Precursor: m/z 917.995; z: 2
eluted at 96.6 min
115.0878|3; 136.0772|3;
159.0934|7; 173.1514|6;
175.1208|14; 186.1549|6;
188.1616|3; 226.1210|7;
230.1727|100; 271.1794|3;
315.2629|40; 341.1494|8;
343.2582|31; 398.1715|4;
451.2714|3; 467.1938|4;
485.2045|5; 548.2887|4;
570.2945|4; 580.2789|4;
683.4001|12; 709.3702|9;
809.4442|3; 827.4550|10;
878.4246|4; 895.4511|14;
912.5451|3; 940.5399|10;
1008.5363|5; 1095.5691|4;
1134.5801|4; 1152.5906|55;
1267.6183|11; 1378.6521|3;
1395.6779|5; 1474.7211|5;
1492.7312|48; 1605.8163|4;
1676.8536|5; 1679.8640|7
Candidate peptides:
1. [+229.1629]-LPQDGSIWGSNYIR: 99%
Modified residues: a TMT 6/10/11-plex tag on the N-terminus; Chemical formula: C80[13C]4H128N21[15N]O24; Calculated monoisotopic mass: 1833.9576 Da; Share of listed intensity explained: 90%; Bond coverage: 10 of 13; From protein: Aldehyde oxidase and xanthine dehydrogenase molybdopterin binding (Dhaf_3146, B8G1B6); Taxon: Desulfitobacterium hafniense; Residues the ladder does not order: G9-N11, Y12-I13
Fragment ions: 136.08 Y immonium; 159.09 W immonium; 175.12 y1; 226.12 int PQ; 230.17 whole tag; 271.18 y2-NH3; 315.26 a1; 341.15 int PQD; 343.26 b1; 398.17 int PQDG; 451.27 y3; 485.20 int PQDGS; 548.29 y9++; 683.40 b4; 709.37 y6; 809.44 b6-H2O; 827.46 b6; 878.42 y7-NH3; 895.45 y7; 912.55 a7; 940.54 b7; 1008.54 y8; 1095.57 y9; 1134.58 y10-H2O; 1152.59 y10; 1267.62 y11; 1378.65 y12-NH3; 1395.68 y12; 1474.72 y13-H2O; 1492.73 y13

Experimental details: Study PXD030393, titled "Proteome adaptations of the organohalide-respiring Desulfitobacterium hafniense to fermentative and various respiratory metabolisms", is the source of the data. The specimen is from Desulfitobacterium hafniense DCB-2. Sample details: strain: DCB-2; material: cells; extract: OFF-Gel peptide fraction; fraction: 07. The digesting enzyme was trypsin. The peptide ions were fragmented by HCD; the mass spectrometer was Orbitrap Fusion Lumos.